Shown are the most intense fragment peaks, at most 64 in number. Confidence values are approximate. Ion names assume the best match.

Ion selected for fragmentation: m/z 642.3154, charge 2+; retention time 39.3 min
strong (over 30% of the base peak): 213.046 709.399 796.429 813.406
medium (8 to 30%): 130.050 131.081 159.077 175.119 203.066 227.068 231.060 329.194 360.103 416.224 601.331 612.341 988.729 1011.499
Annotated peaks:
| m/z | ion |
|---|---|
| 175.119 | y1 +R |
| 601.331 | y5 |
| 813.406 | y7 +PD |
| 1011.499 | y9 +PT |
| 159.077 | b2 +SA |
| 131.081 | a2 |
Candidate: SANPTPDESPLR (0.90)
Modified residues: none
Monoisotopic mass: 1282.6153 Da
Share of listed intensity explained: 29%
Cleavages seen: 5 of 11
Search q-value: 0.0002
Measured neutral mass: 1282.616 Da
Order not shown by the fragments: S1-A2, P4-T5, P6-D7, E8-L11

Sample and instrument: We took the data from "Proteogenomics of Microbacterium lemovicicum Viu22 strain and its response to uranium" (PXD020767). The biological material was derived from Microbacterium sp. LEw-1055. Recorded for this sample: strain: Viu22. Digested with trypsin. Measurements were performed with Q Exactive HF as the instrument.